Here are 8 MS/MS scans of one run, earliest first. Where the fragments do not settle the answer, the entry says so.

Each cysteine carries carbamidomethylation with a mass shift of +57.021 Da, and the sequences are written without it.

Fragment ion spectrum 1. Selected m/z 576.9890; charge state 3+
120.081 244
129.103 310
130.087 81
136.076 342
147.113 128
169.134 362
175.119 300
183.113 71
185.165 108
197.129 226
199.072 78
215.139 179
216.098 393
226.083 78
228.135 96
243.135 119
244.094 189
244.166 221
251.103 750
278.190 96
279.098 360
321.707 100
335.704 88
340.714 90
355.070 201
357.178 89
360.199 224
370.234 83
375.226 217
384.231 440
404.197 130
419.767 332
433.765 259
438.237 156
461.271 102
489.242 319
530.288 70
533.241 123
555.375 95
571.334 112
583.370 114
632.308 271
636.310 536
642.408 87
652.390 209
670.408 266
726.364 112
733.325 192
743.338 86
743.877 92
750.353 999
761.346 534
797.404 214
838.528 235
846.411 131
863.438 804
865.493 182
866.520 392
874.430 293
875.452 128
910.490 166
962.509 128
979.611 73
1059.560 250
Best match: KRAQVSPVLNFENAR [99%]
What each peak is: 120.081 Imm-F; 169.134 int(PV-CO); 175.119 y1; 197.129 int(PV); 216.098 int(EN-CO); 226.083 int(EN-H2O); 228.135 int(QV); 244.094 int(EN); 335.704 b6++; 360.199 y3; 375.226 b7-H2O++; 384.231 b7++; 433.765 b8++; 489.242 y4; 530.288 y9++; 555.375 a5; 583.370 b5; 636.310 y5; 652.390 b6-H2O; 733.325 y6-NH3; 750.353 y6; 838.528 a8; 846.411 y7-NH3; 863.438 y7; 866.520 b8; 962.509 y8; 979.611 b9; 1059.560 y9

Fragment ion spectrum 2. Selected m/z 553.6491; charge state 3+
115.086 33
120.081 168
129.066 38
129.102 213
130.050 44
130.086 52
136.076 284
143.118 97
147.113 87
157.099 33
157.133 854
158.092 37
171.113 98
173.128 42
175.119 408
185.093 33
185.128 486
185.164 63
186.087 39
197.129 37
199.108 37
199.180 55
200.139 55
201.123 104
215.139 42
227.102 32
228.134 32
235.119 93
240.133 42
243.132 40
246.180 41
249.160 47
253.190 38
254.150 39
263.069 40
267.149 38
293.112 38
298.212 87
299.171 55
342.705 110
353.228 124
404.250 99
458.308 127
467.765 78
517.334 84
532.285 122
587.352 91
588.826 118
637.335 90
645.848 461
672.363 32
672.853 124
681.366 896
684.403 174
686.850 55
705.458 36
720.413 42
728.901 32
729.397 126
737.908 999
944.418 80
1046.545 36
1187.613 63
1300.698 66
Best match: ALLANIENDRVFKR [99%]
What each peak is: 120.081 Imm-F; 157.133 a2; 158.092 y1-NH3; 175.119 y1; 185.128 b2; 186.087 int(AN); 200.139 int(NI-CO); 215.139 int(IE-CO); 228.134 int(NI); 243.132 int(IE); 298.212 b3; 299.171 int(LAN); 353.228 y5++; 467.765 y7++; 532.285 y8++; 588.826 y9++; 637.335 y10-NH3++; 645.848 y10++; 672.363 y11-H2O++; 672.853 y11-NH3++; 681.366 y11++; 728.901 y12-H2O++; 729.397 y12-NH3++; 737.908 y12++; 1046.545 y8-NH3

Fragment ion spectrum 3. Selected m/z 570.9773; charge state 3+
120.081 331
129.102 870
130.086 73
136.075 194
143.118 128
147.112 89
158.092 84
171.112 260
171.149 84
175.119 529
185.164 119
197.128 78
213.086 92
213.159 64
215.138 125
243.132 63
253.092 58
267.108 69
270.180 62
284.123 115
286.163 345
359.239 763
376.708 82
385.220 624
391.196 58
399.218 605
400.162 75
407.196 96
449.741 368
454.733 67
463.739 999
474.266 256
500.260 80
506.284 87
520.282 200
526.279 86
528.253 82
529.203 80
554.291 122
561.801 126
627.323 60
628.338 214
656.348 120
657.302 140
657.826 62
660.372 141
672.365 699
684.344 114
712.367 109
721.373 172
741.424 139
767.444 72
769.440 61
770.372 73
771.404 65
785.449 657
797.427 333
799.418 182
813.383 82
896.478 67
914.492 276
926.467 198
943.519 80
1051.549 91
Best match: LGVKFDHELTPDALR [99%]
What each peak is: 120.081 Imm-F; 143.118 a2; 158.092 y1-NH3; 171.112 b2; 175.119 y1; 197.128 int(LT-H2O); 213.086 int(PD); 215.138 int(LT); 243.132 int(EL); 253.092 int(DH); 267.108 int(HE); 270.180 b3; 284.123 int(PDA); 286.163 y5++; 359.239 y3; 391.196 int(KFD); 399.218 b7++; 400.162 int(FDH); 454.733 b8-H2O++; 463.739 b8++; 474.266 y4; 520.282 b9++; 526.279 y9++; 528.253 int(KFDH); 529.203 int(FDHE); 554.291 y5-NH3; 561.801 b10-H2O++; 660.372 b6; 672.365 y6; 712.367 b13++; 721.373 y12++; 767.444 y7-H2O; 785.449 y7; 797.427 b7; 799.418 y14++; 896.478 y8-H2O; 914.492 y8; 926.467 b8; 1051.549 y9

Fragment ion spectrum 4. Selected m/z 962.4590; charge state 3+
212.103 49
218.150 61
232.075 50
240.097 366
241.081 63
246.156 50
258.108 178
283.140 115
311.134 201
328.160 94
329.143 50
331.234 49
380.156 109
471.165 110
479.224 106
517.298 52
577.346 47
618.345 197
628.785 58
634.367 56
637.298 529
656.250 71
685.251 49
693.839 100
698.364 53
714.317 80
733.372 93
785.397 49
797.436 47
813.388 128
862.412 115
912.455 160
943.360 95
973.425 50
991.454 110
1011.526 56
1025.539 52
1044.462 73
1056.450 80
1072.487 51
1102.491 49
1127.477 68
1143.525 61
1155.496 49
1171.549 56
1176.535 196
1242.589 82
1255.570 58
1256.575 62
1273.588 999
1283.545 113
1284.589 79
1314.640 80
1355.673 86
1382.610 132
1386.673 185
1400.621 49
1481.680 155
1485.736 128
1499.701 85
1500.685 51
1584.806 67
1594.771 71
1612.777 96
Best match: EQACVDYGLHQVVLPGQEEDTGELAK [99%]
What each peak is: 218.150 y2; 232.075 int(AC); 240.097 b2-H2O; 241.081 b2-NH3; 258.108 b2; 283.140 int(PGQ); 311.134 b3-H2O; 329.143 b3; 331.234 y3; 471.165 b4-H2O; 517.298 y5; 618.345 y6; 628.785 y12-NH3++; 637.298 y12++; 656.250 int(PGQEED); 693.839 y13++; 733.372 y7; 862.412 y8; 991.454 y9; 1102.491 y10-NH3; 1155.496 b10-H2O; 1176.535 y11; 1255.570 y12-H2O; 1256.575 y12-NH3; 1273.588 y12; 1283.545 b11-H2O; 1314.640 y24++; 1382.610 b12-H2O; 1386.673 y13; 1400.621 b12; 1481.680 b13-H2O; 1485.736 y14; 1499.701 b13; 1584.806 y15; 1594.771 b14-H2O; 1612.777 b14

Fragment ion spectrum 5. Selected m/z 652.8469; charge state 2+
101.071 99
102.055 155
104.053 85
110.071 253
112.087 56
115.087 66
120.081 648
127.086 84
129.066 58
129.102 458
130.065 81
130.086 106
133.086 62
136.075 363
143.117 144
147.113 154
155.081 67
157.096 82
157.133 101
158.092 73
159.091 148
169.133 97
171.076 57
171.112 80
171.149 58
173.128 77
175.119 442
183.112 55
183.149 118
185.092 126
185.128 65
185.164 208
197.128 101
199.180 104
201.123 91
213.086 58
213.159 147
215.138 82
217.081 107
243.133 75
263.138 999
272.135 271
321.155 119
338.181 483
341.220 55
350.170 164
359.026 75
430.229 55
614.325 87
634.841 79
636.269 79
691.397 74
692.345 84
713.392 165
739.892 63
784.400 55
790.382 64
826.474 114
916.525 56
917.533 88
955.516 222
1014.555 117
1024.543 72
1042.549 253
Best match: RDQTIVLESPF [99%]
What each peak is: 101.071 Imm-Q; 102.055 Imm-E; 112.087 Imm-R-NH3; 120.081 Imm-F; 263.138 y2; 272.135 b2; 350.170 y3; 614.325 b5; 713.392 b6; 826.474 b7; 955.516 b8; 1014.555 a9; 1024.543 b9-H2O; 1042.549 b9

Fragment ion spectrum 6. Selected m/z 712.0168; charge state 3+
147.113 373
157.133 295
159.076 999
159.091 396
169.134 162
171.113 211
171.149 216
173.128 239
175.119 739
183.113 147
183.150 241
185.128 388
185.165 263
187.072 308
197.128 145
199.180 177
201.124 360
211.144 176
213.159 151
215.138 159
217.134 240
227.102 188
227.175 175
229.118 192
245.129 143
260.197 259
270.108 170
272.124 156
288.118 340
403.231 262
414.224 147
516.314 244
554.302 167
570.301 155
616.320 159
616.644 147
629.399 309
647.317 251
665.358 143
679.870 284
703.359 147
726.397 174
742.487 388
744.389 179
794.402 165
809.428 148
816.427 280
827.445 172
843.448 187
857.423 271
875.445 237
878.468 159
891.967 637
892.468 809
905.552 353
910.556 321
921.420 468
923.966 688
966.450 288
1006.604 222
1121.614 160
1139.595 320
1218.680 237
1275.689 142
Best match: TGEPFDRPITVGYM(ox)YMLK [65%]; alternatively TGEPFDRPITVGYMYM(ox)LK [20%]
What each peak is (top candidate): 147.113 y1; 159.076 b2; 260.197 y2; 270.108 b3-H2O; 288.118 b3; 554.302 y4; 726.397 int(PFDRPI); 744.389 y12++; 857.423 y7-CH4SO; 875.445 y14++; 891.967 y15-CH4SO++; 892.468 y15-CH4SO++ isotope; 921.420 y7; 923.966 y15++

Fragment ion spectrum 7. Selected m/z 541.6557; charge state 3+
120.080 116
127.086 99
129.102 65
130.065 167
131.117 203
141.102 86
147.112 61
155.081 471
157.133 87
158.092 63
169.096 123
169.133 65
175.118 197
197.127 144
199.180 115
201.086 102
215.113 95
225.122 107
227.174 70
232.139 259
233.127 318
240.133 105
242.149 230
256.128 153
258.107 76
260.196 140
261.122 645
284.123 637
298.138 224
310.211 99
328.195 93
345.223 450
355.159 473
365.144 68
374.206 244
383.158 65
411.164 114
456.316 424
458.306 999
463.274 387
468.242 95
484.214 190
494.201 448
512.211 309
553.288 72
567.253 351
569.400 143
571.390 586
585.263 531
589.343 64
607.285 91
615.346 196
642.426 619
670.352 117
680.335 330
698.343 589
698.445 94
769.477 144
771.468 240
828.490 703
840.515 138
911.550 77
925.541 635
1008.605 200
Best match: LQPYIPAAAELPVLK [90%]
What each peak is: 129.102 y1-H2O; 147.112 y1; 225.122 b2-NH3; 242.149 b2; 260.196 y2; 456.316 y4; 569.400 y5; 615.346 b5; 698.445 y6; 769.477 y7; 840.515 y8; 911.550 y9; 1008.605 y10

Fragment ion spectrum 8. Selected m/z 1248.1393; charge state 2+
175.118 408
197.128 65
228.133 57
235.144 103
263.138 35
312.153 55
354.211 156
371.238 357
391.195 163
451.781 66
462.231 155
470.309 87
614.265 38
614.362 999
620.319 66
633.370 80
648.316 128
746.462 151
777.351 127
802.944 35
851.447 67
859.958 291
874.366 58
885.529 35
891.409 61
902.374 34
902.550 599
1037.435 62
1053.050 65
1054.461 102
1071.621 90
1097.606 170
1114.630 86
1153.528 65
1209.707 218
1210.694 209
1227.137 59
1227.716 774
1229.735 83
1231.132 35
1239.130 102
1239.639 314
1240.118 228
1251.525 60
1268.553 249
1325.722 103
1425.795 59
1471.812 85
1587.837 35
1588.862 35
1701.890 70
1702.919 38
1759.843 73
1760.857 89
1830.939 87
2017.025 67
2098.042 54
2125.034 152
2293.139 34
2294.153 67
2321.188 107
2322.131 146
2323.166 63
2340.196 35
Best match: YVQAWENYVDLPDRIYVPVR [99%]
What each peak is: 175.118 y1; 197.128 int(VP); 228.133 int(VQ); 235.144 a2; 263.138 b2; 354.211 y3-NH3; 371.238 y3; 391.195 b3; 462.231 b4; 470.309 y4; 614.362 y10++; 620.319 a5; 633.370 y5; 648.316 b5; 746.462 y6; 777.351 b6; 802.944 y13++; 851.447 y14-NH3++; 859.958 y14++; 874.366 b7-NH3; 885.529 y7-NH3; 891.409 b7; 902.550 y7; 1037.435 b8-NH3; 1053.050 y17++; 1054.461 b8; 1097.606 y9-NH3; 1114.630 y9; 1153.528 b9; 1209.707 y10-H2O; 1210.694 y10-NH3; 1227.716 y10; 1239.130 precursor-H2O++; 1239.639 precursor-NH3++; 1251.525 b10-NH3; 1268.553 b10; 1325.722 y11-NH3; 1587.837 y13-NH3; 1701.890 y14-NH3; 1830.939 y15-NH3; 2017.025 y16-NH3; 2125.034 b17; 2321.188 b19

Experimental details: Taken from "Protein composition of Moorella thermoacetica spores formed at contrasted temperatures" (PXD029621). Biological source: Moorella thermoacetica ATCC 39073. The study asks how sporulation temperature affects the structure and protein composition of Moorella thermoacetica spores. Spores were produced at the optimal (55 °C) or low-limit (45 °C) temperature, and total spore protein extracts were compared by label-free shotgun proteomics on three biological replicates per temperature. Recorded for this sample: strain: ATCC 39073; material: spores; treatment: sporulation at 55 °C; medium: meat liver agar; extract: total spore protein extract. Enzyme used for proteolysis: trypsin. Instrument = Exactive Plus; fragmentation = HCD.